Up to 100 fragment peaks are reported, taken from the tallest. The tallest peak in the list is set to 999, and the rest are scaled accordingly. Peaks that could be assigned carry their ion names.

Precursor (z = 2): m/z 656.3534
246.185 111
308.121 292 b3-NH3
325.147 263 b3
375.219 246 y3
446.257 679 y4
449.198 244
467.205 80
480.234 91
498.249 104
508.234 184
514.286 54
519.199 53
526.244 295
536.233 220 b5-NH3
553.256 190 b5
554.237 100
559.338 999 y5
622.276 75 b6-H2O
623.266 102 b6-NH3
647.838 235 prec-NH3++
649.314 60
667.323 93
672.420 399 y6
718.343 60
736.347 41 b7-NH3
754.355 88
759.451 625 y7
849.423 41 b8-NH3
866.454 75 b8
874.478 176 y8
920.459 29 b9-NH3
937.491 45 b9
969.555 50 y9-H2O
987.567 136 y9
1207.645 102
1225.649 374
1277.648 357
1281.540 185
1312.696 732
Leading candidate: NLD(-h2o)LDSIIAEVK
Est. probability: 85%
Competing matches: something unlisted [15%]
Molecular formula: C58H98N14O20; Explained intensity: 59%; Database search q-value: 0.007; Precursor neutral mass: 1310.692 Da; Residues whose order the peaks leave open: N1-D3, E10-K12

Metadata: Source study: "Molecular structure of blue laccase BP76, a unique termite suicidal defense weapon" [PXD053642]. Source species: Neocapritermes taracua. Conditions of this sample: material: purified blue laccase BP76 protein; extract: LysC and trypsin digest. Peptides were generated by digestion with trypsin. The mass spectrometer used for acquisition was timsTOF SCP.